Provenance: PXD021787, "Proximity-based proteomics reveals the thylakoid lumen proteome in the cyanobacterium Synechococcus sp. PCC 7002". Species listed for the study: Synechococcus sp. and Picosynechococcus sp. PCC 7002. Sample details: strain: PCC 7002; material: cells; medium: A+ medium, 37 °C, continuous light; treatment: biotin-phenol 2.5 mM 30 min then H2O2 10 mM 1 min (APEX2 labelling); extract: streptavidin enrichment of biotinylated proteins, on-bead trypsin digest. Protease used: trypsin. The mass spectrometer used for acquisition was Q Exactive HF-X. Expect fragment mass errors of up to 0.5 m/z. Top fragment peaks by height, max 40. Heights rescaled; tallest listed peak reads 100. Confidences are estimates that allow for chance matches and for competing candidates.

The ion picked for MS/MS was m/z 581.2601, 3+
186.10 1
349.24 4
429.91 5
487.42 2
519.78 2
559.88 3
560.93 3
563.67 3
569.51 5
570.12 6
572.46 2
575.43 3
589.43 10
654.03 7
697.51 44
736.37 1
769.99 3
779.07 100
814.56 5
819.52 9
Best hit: NAYSEGFDPDKDLDR, probability 0.99
PTMs: none
Molecular formula: C74H108N20O29
Theoretical neutral mass: 1740.7591 Da
Mass error: -0.4 ppm
Explained intensity: 85%
Cleavages seen: 7 of 14
Precursor neutral mass: 1740.758 Da
Residues whose order the peaks leave open: G6-F7, P9-R15
Explained peaks:
779.07: y13++
697.51: y12++
589.43: y10++
654.03: y11++
429.91: y7++
814.56: y14++
349.24: b3
769.99: y13-H2O++
575.43: p-H2O+++
487.42: y8++
519.78: y13+++
186.10: b2